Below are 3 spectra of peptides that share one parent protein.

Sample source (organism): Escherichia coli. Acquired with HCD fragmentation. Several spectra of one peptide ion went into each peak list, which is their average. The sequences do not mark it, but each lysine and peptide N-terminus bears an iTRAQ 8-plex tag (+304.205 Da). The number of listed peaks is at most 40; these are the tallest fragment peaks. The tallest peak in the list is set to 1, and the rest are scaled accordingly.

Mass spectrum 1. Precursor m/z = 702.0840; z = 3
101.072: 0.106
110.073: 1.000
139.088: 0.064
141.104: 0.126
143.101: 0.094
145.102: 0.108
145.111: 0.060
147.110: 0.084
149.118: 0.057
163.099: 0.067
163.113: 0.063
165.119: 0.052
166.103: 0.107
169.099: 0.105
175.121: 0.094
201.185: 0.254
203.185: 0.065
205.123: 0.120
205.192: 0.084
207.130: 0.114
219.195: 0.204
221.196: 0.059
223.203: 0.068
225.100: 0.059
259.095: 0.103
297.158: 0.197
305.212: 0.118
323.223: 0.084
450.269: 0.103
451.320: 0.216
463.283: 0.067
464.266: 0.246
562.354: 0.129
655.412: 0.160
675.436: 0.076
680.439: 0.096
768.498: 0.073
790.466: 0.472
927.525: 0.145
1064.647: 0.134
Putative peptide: GTVIDHIPAQIGFK (confidence 0.99)
Assignments:
451.320 y1
655.412 y3
768.498 y4
1064.647 y7
463.283 b2
562.354 b3
675.436 b4
790.466 b5
927.525 b6
464.266 b6^2
141.104 internal PA-CO
169.099 internal PA
297.158 internal PAQ
101.072 imm Q
110.073 imm H
305.212 intact tag

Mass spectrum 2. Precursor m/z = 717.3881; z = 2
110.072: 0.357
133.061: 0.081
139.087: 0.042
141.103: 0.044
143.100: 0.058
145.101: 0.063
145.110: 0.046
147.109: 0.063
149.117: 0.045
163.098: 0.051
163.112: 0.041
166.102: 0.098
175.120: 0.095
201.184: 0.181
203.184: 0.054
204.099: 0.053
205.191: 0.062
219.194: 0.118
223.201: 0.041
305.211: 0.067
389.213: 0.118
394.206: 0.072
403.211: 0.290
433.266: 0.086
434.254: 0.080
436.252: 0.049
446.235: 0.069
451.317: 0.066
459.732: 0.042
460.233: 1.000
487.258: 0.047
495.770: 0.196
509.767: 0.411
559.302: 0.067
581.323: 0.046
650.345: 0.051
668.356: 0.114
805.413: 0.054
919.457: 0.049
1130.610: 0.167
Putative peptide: EFSHNVVLAN (confidence 0.99)
Assignments:
133.061 y1
204.099 y2
434.254 b1
581.323 b2
668.356 b3
805.413 b4
919.457 b5
460.233 b5^2
509.767 b6^2
559.302 b7^2
650.345 b3-H2O
110.072 imm H
305.211 intact tag

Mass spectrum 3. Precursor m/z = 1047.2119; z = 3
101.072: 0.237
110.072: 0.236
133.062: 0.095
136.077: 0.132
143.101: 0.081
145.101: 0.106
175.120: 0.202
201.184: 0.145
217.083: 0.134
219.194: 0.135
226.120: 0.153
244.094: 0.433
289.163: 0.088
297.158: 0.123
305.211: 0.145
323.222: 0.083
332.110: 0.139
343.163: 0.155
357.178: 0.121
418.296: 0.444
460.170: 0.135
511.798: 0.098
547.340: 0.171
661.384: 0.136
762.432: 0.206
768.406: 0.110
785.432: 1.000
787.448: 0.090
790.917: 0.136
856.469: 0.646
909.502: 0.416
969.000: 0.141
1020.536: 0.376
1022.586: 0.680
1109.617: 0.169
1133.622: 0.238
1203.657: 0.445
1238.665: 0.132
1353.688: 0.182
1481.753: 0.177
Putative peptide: IENTFLSEDQVDQLALYAPQATVNR (confidence 0.99)
Assignments:
175.120 y1
289.163 y2
785.432 y7
856.469 y8
1203.657 y11
418.296 b1
547.340 b2
661.384 b3
762.432 b4
909.502 b5
1022.586 b6
1109.617 b7
1238.665 b8
1353.688 b9
1481.753 b10
768.406 y7-NH3
217.083 internal SE
226.120 internal PQ
244.094 internal EN
297.158 internal APQ
332.110 internal SED
343.163 internal DQV
357.178 internal DQL
460.170 internal SEDQ
101.072 imm Q
136.077 imm Y
305.211 intact tag

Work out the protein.
Aspartate carbamoyltransferase regulatory chain (pyrI, P0A7F3).

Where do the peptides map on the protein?
GTVIDHIPAQIGFK (15-28), IENTFLSEDQVDQLALYAPQATVNR (61-85), EFSHNVVLAN (144-153).

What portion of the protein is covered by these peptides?
49 of 153 residues, which is 32%.